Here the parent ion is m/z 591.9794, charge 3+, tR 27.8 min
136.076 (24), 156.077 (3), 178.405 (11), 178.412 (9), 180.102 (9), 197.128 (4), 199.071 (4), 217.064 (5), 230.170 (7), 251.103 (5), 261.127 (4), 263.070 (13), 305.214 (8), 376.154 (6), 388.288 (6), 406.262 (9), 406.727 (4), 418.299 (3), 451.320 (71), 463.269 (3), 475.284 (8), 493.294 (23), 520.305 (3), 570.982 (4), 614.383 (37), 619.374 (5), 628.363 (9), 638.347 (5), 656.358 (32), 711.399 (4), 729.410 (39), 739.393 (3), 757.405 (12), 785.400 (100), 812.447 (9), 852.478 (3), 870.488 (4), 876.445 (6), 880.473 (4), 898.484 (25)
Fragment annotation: 451.320: y1 +K(tmtpro) | 614.383: y2 +Y | 729.410: y3 +D | 876.445: y4 +M(ox) | 406.262: b1 +(tmtpro)-T | 493.294: b2 +S | 656.358: b3 +Y | 785.400: b4 +E | 898.484: b5 +L | 711.399: y3-H2O | 812.447: y4-CH4SO | 475.284: b2-H2O | 638.347: b3-H2O | 880.473: b5-H2O | 628.363: a3 | 757.405: a4 | 870.488: a5 | 251.103: int(SY) | 261.127: int(LM(ox)) | 263.070: int(M(ox)D) | 376.154: int(LM(ox)D) | 136.076: Imm-Y | 305.214: tag ion
Top hit: (tmtpro)-TSYELM(ox)DYK(tmtpro)
Certainty: 99%
Lower-ranked matches: none
Modified residues: a TMTpro tag on the N-terminus, oxidation on M6 and a TMTpro tag on K9
Chemical formula: C67[13C]14H126N12[15N]4O25S
Precursor mass error: +0.7 ppm
Bond coverage: 8 of 8
Protein's organism: Homo sapiens
Cleavage: one end was not made by the enzyme

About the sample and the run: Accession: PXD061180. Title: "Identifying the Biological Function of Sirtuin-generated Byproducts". Species: Homo sapiens. Digestion protease: trypsin. Acquisition: HCD on Orbitrap Fusion Lumos.